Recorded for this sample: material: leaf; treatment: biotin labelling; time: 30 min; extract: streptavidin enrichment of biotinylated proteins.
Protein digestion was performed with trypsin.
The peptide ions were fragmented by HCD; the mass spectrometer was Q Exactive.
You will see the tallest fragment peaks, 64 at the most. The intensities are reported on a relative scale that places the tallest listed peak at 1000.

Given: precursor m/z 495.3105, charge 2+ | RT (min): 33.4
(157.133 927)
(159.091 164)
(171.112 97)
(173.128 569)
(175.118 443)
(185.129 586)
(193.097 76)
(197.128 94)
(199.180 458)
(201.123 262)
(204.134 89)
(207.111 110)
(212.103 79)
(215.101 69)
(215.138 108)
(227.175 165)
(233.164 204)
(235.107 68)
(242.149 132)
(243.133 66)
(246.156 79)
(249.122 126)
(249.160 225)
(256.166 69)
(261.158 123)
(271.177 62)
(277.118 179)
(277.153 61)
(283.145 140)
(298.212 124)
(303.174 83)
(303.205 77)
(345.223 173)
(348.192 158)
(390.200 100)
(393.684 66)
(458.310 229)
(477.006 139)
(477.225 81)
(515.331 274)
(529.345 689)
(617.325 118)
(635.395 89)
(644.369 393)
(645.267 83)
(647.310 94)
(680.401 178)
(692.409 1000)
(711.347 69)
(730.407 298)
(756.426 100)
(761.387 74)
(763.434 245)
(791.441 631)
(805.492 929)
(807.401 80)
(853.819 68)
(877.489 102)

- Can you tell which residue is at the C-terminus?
  That is arginine (R).

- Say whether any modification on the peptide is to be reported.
  None to report.

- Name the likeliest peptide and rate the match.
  {"AILYALVAR": 0.99}

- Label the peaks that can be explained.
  {"157.133": "a2", "171.112": "int(VA)", "175.118": "y1", "185.129": "b2", "199.180": "int(IL-CO)", "207.111": "int(YA-CO)", "227.175": "int(IL)", "235.107": "int(YA)", "246.156": "y2", "249.160": "int(LY-CO)", "277.153": "int(LY)", "298.212": "b3", "345.223": "y3", "348.192": "int(LYA)", "458.310": "y4", "529.345": "y5", "692.409": "y6", "805.492": "y7"}